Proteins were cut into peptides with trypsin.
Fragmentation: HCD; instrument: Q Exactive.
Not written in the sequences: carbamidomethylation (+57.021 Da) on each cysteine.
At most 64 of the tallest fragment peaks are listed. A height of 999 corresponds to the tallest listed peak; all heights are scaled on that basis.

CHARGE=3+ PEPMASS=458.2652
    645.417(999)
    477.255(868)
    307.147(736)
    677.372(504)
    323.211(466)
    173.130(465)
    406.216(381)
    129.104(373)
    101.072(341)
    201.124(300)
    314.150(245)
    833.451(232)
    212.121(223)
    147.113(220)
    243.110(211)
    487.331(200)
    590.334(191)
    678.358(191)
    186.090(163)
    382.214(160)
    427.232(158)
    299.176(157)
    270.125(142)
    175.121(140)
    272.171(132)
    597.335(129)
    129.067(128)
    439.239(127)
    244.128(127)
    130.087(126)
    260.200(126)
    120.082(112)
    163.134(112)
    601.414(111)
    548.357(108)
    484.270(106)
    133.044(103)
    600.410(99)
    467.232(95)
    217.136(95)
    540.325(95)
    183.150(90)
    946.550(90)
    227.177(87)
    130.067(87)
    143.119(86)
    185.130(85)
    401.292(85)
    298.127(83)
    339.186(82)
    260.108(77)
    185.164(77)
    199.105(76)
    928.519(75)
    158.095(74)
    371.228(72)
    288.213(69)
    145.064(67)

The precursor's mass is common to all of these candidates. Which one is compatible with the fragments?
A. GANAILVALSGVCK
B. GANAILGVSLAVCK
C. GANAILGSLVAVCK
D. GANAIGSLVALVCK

It's B: GANAILGVSLAVCK.

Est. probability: 99%
Peak labels: y1 +K = 147.11 | y2 +C = 307.15 | y3 +V = 406.22 | y4 +A = 477.26 | y5 +L = 590.33 | y6 +S = 677.37 | y6++ = 339.19 | y8 +GV = 833.45 | y9 +L = 946.55 | b2 +GA = 129.07 | b3 +N = 243.11 | b4 +A = 314.15 | b5 +I = 427.23 | b6 +L = 540.33 | b7 +G = 597.34 | y1-H2O = 129.10 | y1-NH3 = 130.09 | y9-H2O = 928.52 | a2 = 101.07 | int AN-CO = 158.10 | int SL-CO = 173.13 | int AI = 185.13 | int AN = 186.09 | int SL = 201.12 | int IL = 227.18 | int VC = 260.11 | int NAI = 299.18 | imm(C(cam)) = 133.04